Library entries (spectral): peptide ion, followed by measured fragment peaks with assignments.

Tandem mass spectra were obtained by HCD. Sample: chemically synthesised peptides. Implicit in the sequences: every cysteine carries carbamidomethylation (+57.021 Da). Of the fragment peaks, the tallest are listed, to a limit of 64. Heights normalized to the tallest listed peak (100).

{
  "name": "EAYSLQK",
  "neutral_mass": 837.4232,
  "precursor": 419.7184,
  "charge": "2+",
  "ions": {"129.102": [19, "y1-H2O"],"130.086": [8, "y1-NH3"],"136.076": [91, "Y immonium"],"146.060": 16,"147.113": [47, "y1"],"155.081": 14,"171.076": 10,"173.092": [11, "a2"],"174.055": 9,"183.076": [19, "b2-H2O"],"191.081": 9,"199.071": 18,"201.087": [9, "b2"],"217.082": 8,"223.107": 10,"224.102": 21,"235.116": 5,"242.113": 7,"244.129": 5,"252.098": 8,"257.160": [13, "y2-H2O"],"258.144": [27, "y2-NH3"],"262.140": 79,"270.107": 17,"275.171": [46, "y2"],"287.135": 23,"301.168": 8,"308.650": 5,"310.674": [6, "y5-H2O++"],"311.167": [11, "y5-NH3++"],"318.145": 19,"319.678": [54, "y5++"],"346.137": [15, "b3-H2O"],"361.208": 84,"364.168": 14,"385.135": 5,"388.255": [27, "y3"],"391.208": 10,"401.195": 5,"401.707": 21,"402.197": 13,"405.176": 12,"410.695": 34,"415.160": 25,"433.171": [39, "b4-H2O"],"440.216": 7,"458.258": [19, "y4-NH3"],"460.183": 33,"475.287": [100, "y4"],"506.270": 5,"513.245": 12,"516.246": 5,"528.244": 14,"529.258": 14,"531.255": 6,"534.254": 11,"551.281": 36,"559.250": 12,"621.318": [6, "y5-NH3"],"622.320": 28,"638.349": [43, "y5"],"656.378": 5,"709.349": 14,"710.363": 6}
}
Confidence: 0.99